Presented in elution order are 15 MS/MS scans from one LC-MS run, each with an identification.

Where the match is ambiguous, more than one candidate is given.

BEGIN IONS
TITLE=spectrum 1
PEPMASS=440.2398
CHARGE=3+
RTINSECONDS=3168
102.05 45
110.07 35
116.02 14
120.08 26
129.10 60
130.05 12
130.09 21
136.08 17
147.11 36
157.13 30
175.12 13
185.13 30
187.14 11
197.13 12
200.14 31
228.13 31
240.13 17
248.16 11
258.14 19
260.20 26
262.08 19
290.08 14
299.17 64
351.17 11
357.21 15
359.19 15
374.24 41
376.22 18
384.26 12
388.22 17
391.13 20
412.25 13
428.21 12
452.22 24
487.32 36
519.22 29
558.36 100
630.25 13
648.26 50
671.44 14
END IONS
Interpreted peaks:
y5	558.36
int(AIN)	299.17
y1-H2O	129.10
b5	648.26
immonium E	102.05
y3	374.24
y1	147.11
y4	487.32
int(IN)	228.13
int(IN-CO)	200.14
int(IA-CO)	157.13
int(IA)	185.13
b4	519.22
y2	260.20
y1-NH3	130.09
int(ETC[+57.0215])	391.13
int(TC[+57.0215])	262.08
b2	258.14
b2-H2O	240.13
y3-NH3	357.21
b3	359.19
y6	671.44
int(C[+57.0215]E)	290.08
b5-H2O	630.25
int(IAIN)	412.25
Possible sequences: {"KETC[+57.0215]EIAINIK": 0.99}

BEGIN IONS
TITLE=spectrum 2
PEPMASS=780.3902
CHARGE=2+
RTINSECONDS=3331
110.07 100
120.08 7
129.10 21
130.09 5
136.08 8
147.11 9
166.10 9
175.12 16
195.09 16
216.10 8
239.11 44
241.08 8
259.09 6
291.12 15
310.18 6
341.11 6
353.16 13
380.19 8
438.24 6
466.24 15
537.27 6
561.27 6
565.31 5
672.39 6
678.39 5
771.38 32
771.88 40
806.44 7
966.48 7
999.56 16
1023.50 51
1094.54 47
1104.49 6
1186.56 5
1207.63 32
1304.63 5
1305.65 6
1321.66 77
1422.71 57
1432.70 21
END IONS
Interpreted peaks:
immonium H	110.07
y11	1321.66
y12	1422.71
y8	1023.50
y9	1094.54
b2	239.11
p-NH3^2	771.88
y10	1207.63
p-H2O^2	771.38
y1	175.12
b4	466.24
b3	353.16
immonium Y	136.08
int(TN)	216.10
y7	966.48
y6	806.44
a4	438.24
b5	537.27
y4	565.31
y5	678.39
y11-NH3	1304.63
Possible sequences: {"HTNLAGC[+57.0215]QIINYR": 0.99}

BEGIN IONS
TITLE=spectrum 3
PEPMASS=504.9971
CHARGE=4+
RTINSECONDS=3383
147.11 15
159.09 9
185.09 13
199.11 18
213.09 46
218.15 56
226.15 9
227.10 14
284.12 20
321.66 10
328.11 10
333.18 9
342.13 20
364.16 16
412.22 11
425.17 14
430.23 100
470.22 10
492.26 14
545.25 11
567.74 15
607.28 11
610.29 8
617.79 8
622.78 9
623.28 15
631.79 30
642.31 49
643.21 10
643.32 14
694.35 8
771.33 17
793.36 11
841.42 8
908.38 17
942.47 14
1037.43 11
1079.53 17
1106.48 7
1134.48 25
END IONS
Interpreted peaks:
y4	430.23
y2	218.15
y6	642.31
int(PD)	213.09
b10^2	631.79
int(PDA)	284.12
int(PED)	342.13
b6	771.33
int(PEH)	364.16
y1	147.11
b10-NH3^2	623.28
int(KPEH)	492.26
int(PDPD)	425.17
b4-NH3^2	227.10
int(PD-CO)	185.09
y4-H2O	412.22
y5	545.25
b4	470.22
y6^2	321.66
int(DPD)	328.11
y3	333.18
immonium W	159.09
b2	226.15
b10-H2O^2	622.78
Possible sequences: {"KPEDWDKPEHIPDPDAK": 0.99}

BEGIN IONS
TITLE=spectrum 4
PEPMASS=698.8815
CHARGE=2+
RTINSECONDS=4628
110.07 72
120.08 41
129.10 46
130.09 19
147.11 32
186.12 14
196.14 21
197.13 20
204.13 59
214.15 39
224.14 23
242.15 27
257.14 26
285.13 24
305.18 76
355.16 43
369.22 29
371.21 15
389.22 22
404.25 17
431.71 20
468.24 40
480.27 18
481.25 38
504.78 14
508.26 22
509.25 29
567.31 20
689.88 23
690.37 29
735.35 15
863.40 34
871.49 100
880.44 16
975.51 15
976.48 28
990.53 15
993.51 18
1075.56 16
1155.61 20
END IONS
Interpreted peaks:
y8	871.49
y3	305.18
immonium H	110.07
y2	204.13
y1-H2O	129.10
int(PEQ)	355.16
immonium F	120.08
int(PEQL)	468.24
a2	214.15
b7-NH3	863.40
y1	147.11
b4-NH3	509.25
p-NH3^2	690.37
b8-NH3	976.48
b2	242.15
int(FH-CO)	257.14
int(FH)	285.13
b2-H2O	224.14
p-H2O^2	689.88
b3	389.22
b4-H2O	508.26
y10	1155.61
int(PEQLV)	567.31
b7-H2O^2	431.71
y1-NH3	130.09
b8	993.51
y4	404.25
b9-NH3	1075.56
b8-H2O	975.51
y9-H2O	990.53
b3-H2O	371.21
b6-NH3	735.35
y9^2	504.78
y2-H2O	186.12
Possible sequences: {"QLFHPEQLVTGK": 0.99}

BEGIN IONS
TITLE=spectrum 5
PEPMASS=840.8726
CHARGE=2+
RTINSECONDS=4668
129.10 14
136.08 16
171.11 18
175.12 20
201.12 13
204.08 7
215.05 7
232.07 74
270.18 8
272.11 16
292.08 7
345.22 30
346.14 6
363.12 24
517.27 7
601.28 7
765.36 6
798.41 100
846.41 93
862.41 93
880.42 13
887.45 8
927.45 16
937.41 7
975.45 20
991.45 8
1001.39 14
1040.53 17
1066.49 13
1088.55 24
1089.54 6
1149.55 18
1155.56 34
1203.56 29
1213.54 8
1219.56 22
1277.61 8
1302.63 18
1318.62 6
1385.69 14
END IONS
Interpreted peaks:
y8-CH4SO	798.41
y8	862.41
b2	232.07
y11-CH4SO	1155.56
y3	345.22
b3	363.12
y11	1219.56
y1	175.12
y10-CH4SO	1040.53
y9-CH4SO	927.45
y9	991.45
a2	204.08
y11-H2O^2	601.28
int(MVD)	346.14
y12	1318.62
Possible sequences: {"AC[+57.0215]MVDLEPGTM[+15.9949]DAVR": 0.95}
Organism: Mytilus edulis

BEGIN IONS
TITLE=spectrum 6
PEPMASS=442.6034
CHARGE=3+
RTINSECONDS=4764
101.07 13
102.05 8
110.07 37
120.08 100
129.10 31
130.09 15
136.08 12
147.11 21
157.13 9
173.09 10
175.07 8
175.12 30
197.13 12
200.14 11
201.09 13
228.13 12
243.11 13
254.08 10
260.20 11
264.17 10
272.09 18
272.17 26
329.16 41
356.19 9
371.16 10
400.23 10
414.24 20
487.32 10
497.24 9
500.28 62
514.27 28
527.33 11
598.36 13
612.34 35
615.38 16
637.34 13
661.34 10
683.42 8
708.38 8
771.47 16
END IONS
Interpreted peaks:
b3	329.16
b6	612.34
y1-H2O	129.10
y1	147.11
y5	615.38
y7	771.47
y1-NH3	130.09
immonium Q	101.07
y5-NH3	598.36
y2	260.20
y4	487.32
int(QNL)	356.19
Possible sequences: {"GRDLIGVQNLIK": 0.99}
Organism: Mytilus edulis

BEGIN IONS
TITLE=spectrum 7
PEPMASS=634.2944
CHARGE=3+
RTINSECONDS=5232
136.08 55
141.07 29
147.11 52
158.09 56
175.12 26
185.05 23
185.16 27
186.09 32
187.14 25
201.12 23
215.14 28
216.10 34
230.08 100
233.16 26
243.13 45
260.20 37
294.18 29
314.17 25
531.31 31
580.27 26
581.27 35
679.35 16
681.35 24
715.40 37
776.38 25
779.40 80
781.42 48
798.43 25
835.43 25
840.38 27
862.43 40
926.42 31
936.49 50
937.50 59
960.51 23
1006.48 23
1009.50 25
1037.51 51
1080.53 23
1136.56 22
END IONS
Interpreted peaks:
y7	779.40
a2	158.09
y1	147.11
y8-CH4SO	862.43
y2	260.20
y7-CH4SO	715.40
b2	186.09
y8	926.42
y5	531.31
int(AEI)	314.17
y9-CH4SO	1009.50
y10-CH4SO	1080.53
Possible sequences: {"NATNVEQAFM[+15.9949]TM[+15.9949]AAEIK": 0.90}
Organism: Mytilus edulis

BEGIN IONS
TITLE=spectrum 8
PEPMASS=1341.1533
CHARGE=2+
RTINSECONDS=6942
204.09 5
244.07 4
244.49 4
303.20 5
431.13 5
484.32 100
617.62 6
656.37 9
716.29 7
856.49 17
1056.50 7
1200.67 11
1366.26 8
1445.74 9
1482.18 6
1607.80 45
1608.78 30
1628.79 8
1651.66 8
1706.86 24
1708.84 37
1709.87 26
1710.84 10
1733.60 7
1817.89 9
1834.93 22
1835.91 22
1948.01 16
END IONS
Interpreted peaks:
y4	484.32
y15	1607.80
y16	1706.86
y17	1834.93
y8	856.49
y18	1948.01
y12	1200.67
y6	656.37
y17-NH3	1817.89
b10-H2O	1056.50
b7-H2O	716.29
Possible sequences: {"LEGDM[+15.9949]ATIQVYEDTSGVTVGDPVLR": 0.90}
Organism: Mytilus edulis

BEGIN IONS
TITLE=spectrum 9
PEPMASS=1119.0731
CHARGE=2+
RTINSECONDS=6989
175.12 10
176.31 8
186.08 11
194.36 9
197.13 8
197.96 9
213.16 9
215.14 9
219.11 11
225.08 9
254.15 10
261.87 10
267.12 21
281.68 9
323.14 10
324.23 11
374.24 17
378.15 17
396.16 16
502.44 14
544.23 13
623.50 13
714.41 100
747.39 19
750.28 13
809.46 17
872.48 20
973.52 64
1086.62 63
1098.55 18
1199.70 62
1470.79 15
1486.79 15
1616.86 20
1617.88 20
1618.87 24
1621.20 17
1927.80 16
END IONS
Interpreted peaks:
y8	714.41
y11	973.52
y12	1086.62
y13	1199.70
a2	267.12
y10	872.48
y4	374.24
b3-H2O	378.15
b3	396.16
y16	1470.79
int(VI)	213.16
Possible sequences: {"YMTLEEGDVILTGTPSGVGGLK": 0.90}
Organism: Mytilus edulis

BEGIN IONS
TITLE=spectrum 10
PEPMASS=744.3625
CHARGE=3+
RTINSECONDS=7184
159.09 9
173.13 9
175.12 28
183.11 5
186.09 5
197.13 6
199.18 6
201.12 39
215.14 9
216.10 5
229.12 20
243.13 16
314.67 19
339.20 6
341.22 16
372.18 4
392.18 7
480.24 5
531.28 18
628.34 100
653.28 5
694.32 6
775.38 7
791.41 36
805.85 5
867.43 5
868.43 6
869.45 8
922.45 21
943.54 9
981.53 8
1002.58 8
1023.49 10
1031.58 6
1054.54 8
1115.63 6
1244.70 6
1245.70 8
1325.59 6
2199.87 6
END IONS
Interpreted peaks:
y6	628.34
a2	201.12
y7	791.41
y1	175.12
y8	922.45
b2	229.12
y6^2	314.67
y5	531.28
y9	1023.49
b7-H2O	775.38
b3	392.18
y17-NH3^2	868.43
b6	694.32
int(PGIA)	339.20
int(NT)	216.10
Possible sequences: {"DLYSNTVLSGGTTMYPGIADR": 0.90}
Organism: Mytilus edulis

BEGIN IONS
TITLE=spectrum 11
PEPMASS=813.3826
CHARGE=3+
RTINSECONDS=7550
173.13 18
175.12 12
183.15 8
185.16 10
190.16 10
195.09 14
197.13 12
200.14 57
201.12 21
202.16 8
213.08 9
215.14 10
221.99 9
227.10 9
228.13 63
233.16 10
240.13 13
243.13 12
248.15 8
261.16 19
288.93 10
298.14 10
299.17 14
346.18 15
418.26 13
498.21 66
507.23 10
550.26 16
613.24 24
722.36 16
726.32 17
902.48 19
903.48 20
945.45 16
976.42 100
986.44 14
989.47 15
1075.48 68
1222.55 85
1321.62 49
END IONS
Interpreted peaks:
y7	976.42
y9	1222.55
y8	1075.48
y3	498.21
b2	228.13
a2	200.14
y10	1321.62
y4	613.24
int(SL)	201.12
int(SL-CO)	173.13
y5	726.32
y18-H2O^2	989.47
b3	299.17
b12-H2O	986.44
y1	175.12
Possible sequences: {"NIASGGAAGAM[+15.9949]SLVFVYSLDYC[+57.0215]R": 0.90}
Organism: Mytilus edulis

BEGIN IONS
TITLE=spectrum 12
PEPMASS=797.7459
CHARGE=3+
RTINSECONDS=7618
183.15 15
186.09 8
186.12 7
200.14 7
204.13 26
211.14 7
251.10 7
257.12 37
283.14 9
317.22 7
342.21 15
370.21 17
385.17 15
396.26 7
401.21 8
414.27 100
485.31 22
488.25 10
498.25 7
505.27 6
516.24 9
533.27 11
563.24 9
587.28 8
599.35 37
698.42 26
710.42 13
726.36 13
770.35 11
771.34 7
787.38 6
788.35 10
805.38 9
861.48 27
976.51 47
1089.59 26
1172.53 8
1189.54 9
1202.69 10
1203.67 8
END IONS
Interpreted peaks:
y4	414.27
y9	976.51
y6	599.35
b3	257.12
y8	861.48
y2	204.13
y7	698.42
y10	1089.59
y5	485.31
b4	370.21
a4	342.21
int(PI-CO)	183.15
int(PSAE)	385.17
b5	533.27
y11	1202.69
b8-NH3	788.35
b12	1189.54
b5-NH3	516.24
int(NAP)	283.14
b8	805.38
b6-NH3	587.28
b12-NH3	1172.53
int(AN)	186.09
y3	317.22
int(PI)	211.14
y4-H2O	396.26
int(PSAEL)	498.25
y2-H2O	186.12
a5	505.27
b8-H2O	787.38
Possible sequences: {"AANLYASNPSAELLDYVNAPIGK": 0.99}
Organism: Mytilus edulis

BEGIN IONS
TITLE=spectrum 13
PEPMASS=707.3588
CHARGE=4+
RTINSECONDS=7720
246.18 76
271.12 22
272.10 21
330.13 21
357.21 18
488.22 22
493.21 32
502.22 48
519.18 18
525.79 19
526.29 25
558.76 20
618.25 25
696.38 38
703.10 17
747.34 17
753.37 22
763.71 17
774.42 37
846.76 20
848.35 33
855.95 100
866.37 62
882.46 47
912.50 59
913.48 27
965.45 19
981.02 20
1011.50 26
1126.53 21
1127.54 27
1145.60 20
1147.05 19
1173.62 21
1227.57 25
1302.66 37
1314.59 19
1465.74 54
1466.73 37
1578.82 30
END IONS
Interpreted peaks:
y14^2	855.95
y2	246.18
b7	866.37
y15^2	912.50
b8^2	502.22
y13^2	774.42
b7-H2O	848.35
b8-H2O^2	493.21
b5	618.25
b2-H2O	271.12
y6	753.37
int(DDV)	330.13
b2-NH3	272.10
b9^2	558.76
y16^2	981.02
y21^3	846.76
y8	965.45
b4	519.18
y3-H2O	357.21
b19^3	763.71
p-NH3^4	703.10
Possible sequences: {"C[+57.0215]KDDVFTHLYTLIVRPDNTYEVK": 0.99}

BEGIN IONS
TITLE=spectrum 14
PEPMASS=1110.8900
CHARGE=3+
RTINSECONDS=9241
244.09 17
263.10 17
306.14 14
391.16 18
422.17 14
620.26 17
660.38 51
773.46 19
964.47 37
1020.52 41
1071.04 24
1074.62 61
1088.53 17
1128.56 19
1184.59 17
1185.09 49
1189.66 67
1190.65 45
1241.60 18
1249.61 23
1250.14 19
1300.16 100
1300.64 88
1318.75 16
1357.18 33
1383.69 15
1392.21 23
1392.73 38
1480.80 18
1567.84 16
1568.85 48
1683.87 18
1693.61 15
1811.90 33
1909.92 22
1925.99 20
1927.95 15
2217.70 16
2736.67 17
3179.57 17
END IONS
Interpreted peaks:
y10	1189.66
y9	1074.62
y5	660.38
y15	1811.90
y6	773.46
int(FDQ)	391.16
y12	1480.80
y20^2	1184.59
b6	620.26
y13	1567.84
b3	306.14
Possible sequences: {"SAFDQAITELDTLNEDSYKDSTLIMQLLR": 0.90}
Organism: Mytilus edulis

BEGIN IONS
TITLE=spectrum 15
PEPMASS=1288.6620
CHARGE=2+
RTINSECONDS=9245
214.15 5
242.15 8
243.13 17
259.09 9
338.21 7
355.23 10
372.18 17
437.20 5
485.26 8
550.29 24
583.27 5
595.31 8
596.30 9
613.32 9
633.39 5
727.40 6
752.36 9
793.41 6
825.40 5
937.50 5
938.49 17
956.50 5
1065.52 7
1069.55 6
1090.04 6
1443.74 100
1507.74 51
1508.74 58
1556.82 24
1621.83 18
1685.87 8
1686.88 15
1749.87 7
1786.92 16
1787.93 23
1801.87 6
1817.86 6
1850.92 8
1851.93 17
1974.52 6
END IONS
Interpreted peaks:
y13-CH4SO	1443.74
y13 isotope	1508.74
y13	1507.74
y14-CH4SO	1556.82
y4	550.29
y16-CH4SO isotope	1787.93
b8-H2O	938.49
y16 isotope	1851.93
int(LEE)	372.18
y16-CH4SO	1786.92
y15-CH4SO isotope	1686.88
b3	355.23
b5	613.32
b5-NH3	596.30
y6	752.36
y16	1850.92
b2	242.15
int(LLEE)	485.26
b5-H2O	595.31
y15-CH4SO	1685.87
y9	1065.52
b3-NH3	338.21
y15	1749.87
a2	214.15
b8	956.50
Possible sequences: {"QLLEELTELPVM[+15.9949]VELASDFLDR": 0.90}
Organism: Mytilus edulis

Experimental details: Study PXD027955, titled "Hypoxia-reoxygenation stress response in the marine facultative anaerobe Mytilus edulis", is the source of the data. The sample is from Mytilus edulis. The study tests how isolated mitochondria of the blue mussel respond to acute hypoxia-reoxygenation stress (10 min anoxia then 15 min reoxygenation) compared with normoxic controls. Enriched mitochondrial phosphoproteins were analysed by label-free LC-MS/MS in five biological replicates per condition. The sample: material: digestive gland mitochondria; extract: phosphoprotein enrichment; treatment: hypoxia-reoxygenation (10 min anoxia, 15 min reoxygenation). The digestion used trypsin. The instrument in this experiment was Q Exactive.